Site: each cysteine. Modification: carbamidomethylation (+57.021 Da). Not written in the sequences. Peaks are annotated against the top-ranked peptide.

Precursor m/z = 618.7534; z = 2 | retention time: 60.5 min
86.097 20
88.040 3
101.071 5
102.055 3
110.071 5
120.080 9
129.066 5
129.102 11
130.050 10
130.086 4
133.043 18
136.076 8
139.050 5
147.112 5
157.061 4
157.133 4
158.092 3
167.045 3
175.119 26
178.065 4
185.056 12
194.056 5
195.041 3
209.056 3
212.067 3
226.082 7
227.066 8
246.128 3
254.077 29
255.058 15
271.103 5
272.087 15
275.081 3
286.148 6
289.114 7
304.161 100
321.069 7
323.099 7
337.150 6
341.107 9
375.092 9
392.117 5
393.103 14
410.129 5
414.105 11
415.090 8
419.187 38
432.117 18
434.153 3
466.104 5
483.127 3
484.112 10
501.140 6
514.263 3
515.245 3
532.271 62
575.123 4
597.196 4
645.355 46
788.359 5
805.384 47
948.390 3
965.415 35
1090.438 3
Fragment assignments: 86.097 -> imm L/I; 88.040 -> imm D; 102.055 -> imm E; 130.050 -> a1; 133.043 -> imm C(cam); 158.092 -> y1-NH3; 175.119 -> y1; 254.077 -> b2-H2O; 255.058 -> b2-NH3; 272.087 -> b2; 275.081 -> int NC; 286.148 -> y2-H2O; 304.161 -> y2; 321.069 -> int CC; 414.105 -> b3-H2O; 415.090 -> b3-NH3; 419.187 -> y3; 432.117 -> b3; 434.153 -> int CCI; 514.263 -> y4-H2O; 515.245 -> y4-NH3; 532.271 -> y4; 575.123 -> b4-NH3; 645.355 -> y5; 788.359 -> y6-NH3; 805.384 -> y6; 948.390 -> y7-NH3; 965.415 -> y7
Suggested sequence: (+42.01)-DNCCILDER
Conf.: 65%
Not ruled out: something else (35%)

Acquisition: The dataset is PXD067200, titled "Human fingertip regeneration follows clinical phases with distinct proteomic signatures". The specimen is from Homo sapiens. Sample details: material: wound fluid; clinical group: fingertip amputation wound; treatment: silicone finger cap. The digestion used trypsin. Measurements were performed with Q Exactive HF as the instrument.